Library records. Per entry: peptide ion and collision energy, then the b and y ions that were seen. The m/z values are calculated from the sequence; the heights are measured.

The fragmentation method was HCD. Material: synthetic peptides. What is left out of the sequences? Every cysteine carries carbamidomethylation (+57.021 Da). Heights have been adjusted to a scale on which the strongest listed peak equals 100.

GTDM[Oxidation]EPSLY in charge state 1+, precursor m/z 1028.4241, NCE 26
182.081 [1] y1, 274.103 [1] b3, 295.165 [6] y2, 382.197 [2] y3, 421.139 [5] b4,
479.250 [100] y4, 550.181 [25] b5, 608.293 [7] y5, 647.234 [6] b6, 734.266 [7] b7,
755.328 [3] y6, 847.350 [45] b8, 870.355 [1] y7, 971.403 [1] y8

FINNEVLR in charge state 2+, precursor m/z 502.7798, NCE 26
175.119 [4] y1, 261.160 [19] b2, 288.203 [4] y2, 315.682 [1] y5²⁺, 372.704 [3] y6²⁺,
375.203 [4] b3, 387.271 [6] y3, 429.246 [4] y7²⁺, 489.246 [1] b4, 516.314 [5] y4,
618.288 [1] b5, 630.357 [12] y5, 717.357 [1] b6, 744.400 [100] y6, 830.441 [1] b7,
857.484 [6] y7

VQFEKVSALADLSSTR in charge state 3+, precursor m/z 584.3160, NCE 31
175.119 [18] y1, 228.134 [54] b2, 363.199 [21] y3, 375.193 [5] y7²⁺, 375.203 [5] b3,
445.243 [5] b8²⁺, 450.231 [96] y4, 563.315 [71] y5, 624.351 [13] y12²⁺, 632.340 [5] b5,
678.342 [100] y6, 749.379 [91] y7, 762.407 [37] y14²⁺, 818.441 [14] b7, 826.436 [6] y15²⁺,
862.463 [22] y8, 889.478 [24] b8, 933.500 [15] y9, 1002.562 [12] b9, 1020.532 [42] y10,
1119.600 [18] y11, 1188.626 [7] b11

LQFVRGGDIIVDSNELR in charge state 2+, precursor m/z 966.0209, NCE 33
175.119 [45] y1, 242.150 [31] b2, 288.203 [45] y2, 389.218 [17] b3, 618.321 [100] y5,
644.388 [14] b5, 733.348 [9] y6, 832.416 [8] y7, 845.450 [6] y15²⁺, 873.458 [71] b8,
945.500 [10] y8, 986.542 [17] b9, 1058.584 [53] y9, 1099.626 [14] b10, 1198.694 [13] b11,
1230.632 [7] y11, 1287.654 [39] y12, 1313.721 [90] b12, 1643.839 [22] b15

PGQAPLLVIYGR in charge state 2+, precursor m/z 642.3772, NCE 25
155.081 [3] b2, 175.119 [1] y1, 232.140 [2] y2, 283.140 [30] b3, 354.177 [49] b4,
395.204 [5] y3, 451.230 [2] b5, 465.792 [6] y8²⁺, 501.311 [2] y9²⁺, 508.288 [9] y4,
564.314 [3] b6, 565.340 [3] y10²⁺, 593.851 [1] y11²⁺, 607.356 [8] y5, 677.398 [4] b7,
720.440 [6] y6, 776.466 [6] b8, 833.524 [3] y7, 889.551 [3] b9, 930.577 [100] y8,
1001.614 [26] y9, 1052.614 [1] b10, 1129.673 [3] y10, 1186.694 [10] y11